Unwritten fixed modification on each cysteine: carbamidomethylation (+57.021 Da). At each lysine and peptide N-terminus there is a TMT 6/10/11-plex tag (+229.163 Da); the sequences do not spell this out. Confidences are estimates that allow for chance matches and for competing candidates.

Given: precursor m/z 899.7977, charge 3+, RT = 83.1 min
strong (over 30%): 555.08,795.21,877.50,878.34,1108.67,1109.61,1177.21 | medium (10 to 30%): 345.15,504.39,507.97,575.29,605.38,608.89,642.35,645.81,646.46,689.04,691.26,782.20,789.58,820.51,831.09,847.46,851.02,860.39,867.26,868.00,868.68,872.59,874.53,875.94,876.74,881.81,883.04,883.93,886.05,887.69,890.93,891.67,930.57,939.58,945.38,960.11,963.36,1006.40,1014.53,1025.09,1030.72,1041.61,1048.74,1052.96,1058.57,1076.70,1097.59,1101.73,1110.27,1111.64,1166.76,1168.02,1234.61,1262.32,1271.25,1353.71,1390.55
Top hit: DPSLFSSLSASSTSSHGSSAAQK, secure, 99%
Matched intensity: 42%
Cleavages seen: 15 of 22
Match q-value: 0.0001
Protein: Ankyrin repeat domain-containing protein 11 (ANKRD11, Q6UB99)
Protein's organism: Homo sapiens
Fragment assignments: 877.50 y7; 1177.21 y22++; 878.34 y7 iso1; 345.15 b1; 1014.53 y8; 820.51 y6; 939.58 b17++; 504.39 y2; 689.04 y12++; 1076.70 b8; 1097.59 b21++; 1234.61 b10; 789.58 b5; 642.35 b4; 963.36 b7; 645.81 y11++; 1058.57 b8-H2O; 646.46 y4; 575.29 y3; 868.00 y16++; 930.57 b17-H2O++; 507.97 y8++; 1101.73 y9

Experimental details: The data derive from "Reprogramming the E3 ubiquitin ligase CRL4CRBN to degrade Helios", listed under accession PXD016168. Species sampled: Homo sapiens. Experimental condition: run type: fraction series; strain: Jurkat; material: cells; health: T-cell acute lymphoblastic leukemia cell line; time: 4 hours; tmt channels: vehicle (DMSO) x3, ALV1 1 µM, ALV2 1 µM; fraction: 11. The sample was digested using trypsin. Instrument and fragmentation method: Orbitrap Fusion Lumos, CID. Expect fragment mass errors of up to 0.5 m/z.